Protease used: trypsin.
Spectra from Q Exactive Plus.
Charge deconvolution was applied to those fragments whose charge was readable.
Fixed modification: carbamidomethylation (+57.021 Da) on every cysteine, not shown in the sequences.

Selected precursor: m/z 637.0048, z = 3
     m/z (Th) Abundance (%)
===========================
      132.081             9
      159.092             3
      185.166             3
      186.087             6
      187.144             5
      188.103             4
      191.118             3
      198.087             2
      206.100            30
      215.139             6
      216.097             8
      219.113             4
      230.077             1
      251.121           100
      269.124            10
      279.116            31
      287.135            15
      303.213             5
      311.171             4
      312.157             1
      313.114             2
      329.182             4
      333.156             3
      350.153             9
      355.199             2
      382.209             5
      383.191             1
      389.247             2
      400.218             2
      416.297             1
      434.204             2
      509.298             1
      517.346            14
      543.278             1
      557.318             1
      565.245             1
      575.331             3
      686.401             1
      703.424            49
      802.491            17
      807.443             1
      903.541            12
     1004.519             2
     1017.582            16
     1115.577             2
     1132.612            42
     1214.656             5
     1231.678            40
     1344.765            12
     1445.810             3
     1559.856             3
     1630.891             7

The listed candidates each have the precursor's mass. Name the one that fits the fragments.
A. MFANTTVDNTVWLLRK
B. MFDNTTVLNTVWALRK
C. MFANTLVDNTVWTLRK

C. The number of matched b and y ions is 9 for A, 4 for B and 17 for C.

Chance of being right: 99%
Peak labels: 251.121 = a2, 703.424 = y5, 1132.612 = y9, 1231.678 = y10, 279.116 = b2, 802.491 = y6, 1017.582 = y8, 287.135 = int. ANT, 517.346 = y4, 903.541 = y7, 1344.765 = y11, 269.124 = int. ANT-H2O, 350.153 = b3, 216.097 = int. NT, 1630.891 = y14, 215.139 = int. TL, 186.087 = int. AN, 303.213 = y2, 187.144 = int. TL-CO, 1214.656 = y10-NH3, 188.103 = int. NT-CO, 219.113 = int. FA, 329.182 = int. NTL, 311.171 = int. NTL-H2O, 333.156 = int. FAN, 1559.856 = y13, 1445.810 = y12, 159.092 = immonium W, 191.118 = int. FA-CO, 400.218 = int. ANTL, 198.087 = int. NT-H2O, 1115.577 = y9-NH3, 434.204 = int. FANT, 416.297 = y3, 557.318 = int. WTLR, 230.077 = int. DN, 565.245 = b5, 807.443 = y14-NH3++, 686.401 = y5-NH3, 509.298 = y8++